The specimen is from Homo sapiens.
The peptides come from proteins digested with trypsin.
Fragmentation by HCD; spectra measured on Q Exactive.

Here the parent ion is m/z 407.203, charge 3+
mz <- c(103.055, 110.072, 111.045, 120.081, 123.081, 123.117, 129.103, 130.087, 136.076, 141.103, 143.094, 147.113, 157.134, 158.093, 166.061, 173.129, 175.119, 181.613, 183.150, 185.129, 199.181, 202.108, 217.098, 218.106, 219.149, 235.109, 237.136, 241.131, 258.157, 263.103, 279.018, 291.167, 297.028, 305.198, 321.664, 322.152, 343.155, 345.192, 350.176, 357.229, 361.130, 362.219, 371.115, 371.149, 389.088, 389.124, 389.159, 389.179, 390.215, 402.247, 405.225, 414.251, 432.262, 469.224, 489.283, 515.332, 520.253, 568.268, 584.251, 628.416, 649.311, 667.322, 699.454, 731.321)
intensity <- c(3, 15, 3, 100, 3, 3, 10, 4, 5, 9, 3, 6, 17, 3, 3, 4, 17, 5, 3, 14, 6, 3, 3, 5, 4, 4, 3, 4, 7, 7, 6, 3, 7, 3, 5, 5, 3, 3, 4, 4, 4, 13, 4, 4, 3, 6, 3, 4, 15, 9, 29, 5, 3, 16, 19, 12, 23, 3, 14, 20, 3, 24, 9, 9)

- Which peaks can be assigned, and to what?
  {"175.119": "y1", "322.152": "y2", "469.224": "y3", "584.251": "y4", "731.321": "y5", "390.215": "b2", "489.283": "b3", "158.093": "y1-NH3", "258.157": "y2-CH4SO", "405.225": "y3-CH4SO", "520.253": "y4-CH4SO", "667.322": "y5-CH4SO", "362.219": "a2", "120.081": "immonium F"}

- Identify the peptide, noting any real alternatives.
  K(gg)FVFDFM(ox)R
Reliability: high

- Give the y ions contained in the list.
  y1, y2, y3, y4 and y5.

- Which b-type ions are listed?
  b2 and b3.

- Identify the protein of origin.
  WD repeat and FYVE domain-containing protein 3 (WDFY3, Q8IZQ1), residues 1960 to 1967.

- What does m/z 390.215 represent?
  The signal at m/z 390.215 is annotated b2: the first 2 residues (KF), charge 1+.